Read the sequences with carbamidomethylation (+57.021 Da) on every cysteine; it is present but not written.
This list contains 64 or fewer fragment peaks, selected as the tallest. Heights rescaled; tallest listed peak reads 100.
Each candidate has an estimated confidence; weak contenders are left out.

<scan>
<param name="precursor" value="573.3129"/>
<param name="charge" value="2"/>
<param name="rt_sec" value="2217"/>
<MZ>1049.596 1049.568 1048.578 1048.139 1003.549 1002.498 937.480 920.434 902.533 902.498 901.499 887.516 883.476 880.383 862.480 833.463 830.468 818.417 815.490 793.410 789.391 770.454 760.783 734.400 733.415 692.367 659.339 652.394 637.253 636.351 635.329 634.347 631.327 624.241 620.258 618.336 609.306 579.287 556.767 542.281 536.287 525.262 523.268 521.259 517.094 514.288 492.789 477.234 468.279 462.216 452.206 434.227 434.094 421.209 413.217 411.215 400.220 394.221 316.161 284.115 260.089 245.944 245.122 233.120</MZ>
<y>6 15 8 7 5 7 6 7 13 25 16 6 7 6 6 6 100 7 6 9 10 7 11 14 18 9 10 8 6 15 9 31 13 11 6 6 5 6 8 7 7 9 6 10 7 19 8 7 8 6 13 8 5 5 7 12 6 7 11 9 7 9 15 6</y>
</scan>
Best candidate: PFAPVLSATSR
Assignment confidence: 99%
PTMs: none
Precursor mass error: -11.2 ppm
Intensity explained: 35%
Bond coverage: 7 of 10
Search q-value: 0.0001
Stretches of unproven order: A8-R11
Labelled peaks: 830.468 (y8); 634.347 (y6); 733.415 (y7); 901.499 (y9); 245.122 (y2-NH3); 316.161 (b3); 521.259 (y5); 1048.578 (y10); 468.279 (int PVLSA); 434.227 (y4); 413.217 (b4); 883.476 (y9-H2O)

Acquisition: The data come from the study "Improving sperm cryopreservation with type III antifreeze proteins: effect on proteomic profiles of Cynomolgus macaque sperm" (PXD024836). Sample details: organism: Macaca fascicularis; material: sperm. Proteins were digested with trypsin. Spectrometer: timsTOF Pro.